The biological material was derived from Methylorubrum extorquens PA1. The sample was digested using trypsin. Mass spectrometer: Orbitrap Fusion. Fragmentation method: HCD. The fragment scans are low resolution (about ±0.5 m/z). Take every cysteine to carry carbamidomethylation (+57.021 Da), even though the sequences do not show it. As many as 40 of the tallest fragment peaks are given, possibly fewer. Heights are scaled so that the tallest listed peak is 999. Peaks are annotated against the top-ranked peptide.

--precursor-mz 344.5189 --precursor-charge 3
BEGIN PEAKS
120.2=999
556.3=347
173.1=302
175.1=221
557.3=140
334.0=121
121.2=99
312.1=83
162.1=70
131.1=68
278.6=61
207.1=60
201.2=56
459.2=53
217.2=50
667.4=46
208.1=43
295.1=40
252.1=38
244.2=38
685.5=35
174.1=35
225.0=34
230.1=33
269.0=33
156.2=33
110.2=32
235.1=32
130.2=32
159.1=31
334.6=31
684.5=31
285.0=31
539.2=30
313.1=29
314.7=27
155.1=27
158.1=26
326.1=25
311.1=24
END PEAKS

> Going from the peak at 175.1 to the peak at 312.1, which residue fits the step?
It works out to 137.0, which fits histidine (H) (residue mass 137.1).

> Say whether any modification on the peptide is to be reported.
No reportable modification.

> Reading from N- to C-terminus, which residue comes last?
That is arginine (R).

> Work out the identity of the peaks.
immonium F (120.2); y1 (175.1); a2 (207.1); b2 (235.1); y2 (312.1); y5-H2O²⁺ or y5-NH3²⁺ (334.0); y4 (556.3); y4 isotope (557.3)

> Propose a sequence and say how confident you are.
FSLQPFHR
P(correct): 99%

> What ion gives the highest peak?
The ion at m/z 120.2 is immonium F, corresponding to the immonium ion of phenylalanine.

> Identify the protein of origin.
Glucan biosynthesis protein G (KEC54_15970, A0AAX3W999), residues 122 to 129; number of other genes with the same peptide: 1.

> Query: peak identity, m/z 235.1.
The m/z 235.1 peak is b2, meaning the first 2 residues (FS), charge 1+.

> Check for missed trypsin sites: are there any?
None were missed.